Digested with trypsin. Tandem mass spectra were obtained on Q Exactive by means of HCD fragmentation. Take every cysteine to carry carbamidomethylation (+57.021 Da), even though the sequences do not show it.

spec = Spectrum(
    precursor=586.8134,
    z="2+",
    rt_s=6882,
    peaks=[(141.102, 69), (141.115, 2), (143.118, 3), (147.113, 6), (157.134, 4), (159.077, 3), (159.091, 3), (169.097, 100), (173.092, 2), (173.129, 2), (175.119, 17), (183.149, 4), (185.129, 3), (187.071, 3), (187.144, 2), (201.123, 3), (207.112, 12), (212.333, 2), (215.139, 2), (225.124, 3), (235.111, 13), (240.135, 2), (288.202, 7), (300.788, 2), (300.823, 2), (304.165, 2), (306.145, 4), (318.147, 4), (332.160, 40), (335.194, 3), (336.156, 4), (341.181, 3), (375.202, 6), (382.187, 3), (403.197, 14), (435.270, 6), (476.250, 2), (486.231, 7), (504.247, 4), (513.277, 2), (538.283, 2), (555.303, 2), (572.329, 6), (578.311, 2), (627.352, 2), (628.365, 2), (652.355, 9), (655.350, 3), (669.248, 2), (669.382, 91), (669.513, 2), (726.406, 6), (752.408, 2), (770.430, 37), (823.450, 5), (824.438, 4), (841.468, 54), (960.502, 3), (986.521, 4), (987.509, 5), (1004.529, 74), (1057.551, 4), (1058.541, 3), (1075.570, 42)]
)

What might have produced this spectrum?
PAYATPHFIR, 99%

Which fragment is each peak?
141.10 a2 | 169.10 b2 | 173.09 internal AT | 175.12 y1 | 288.20 y2 | 304.17 a3 | 306.15 internal AYA | 318.15 internal YAT-H2O | 332.16 b3 | 335.19 y5++ | 336.16 internal YAT | 375.20 a4 | 382.19 internal PHF | 403.20 b4 | 435.27 y3 | 476.25 a5 | 486.23 b5-H2O | 504.25 b5 | 538.28 y9++ | 555.30 y4-NH3 | 572.33 y4 | 652.36 y5-NH3 | 669.38 y5 | 770.43 y6 | 823.45 y7-H2O | 824.44 y7-NH3 | 841.47 y7 | 986.52 y8-H2O | 987.51 y8-NH3 | 1004.53 y8 | 1057.55 y9-H2O | 1058.54 y9-NH3 | 1075.57 y9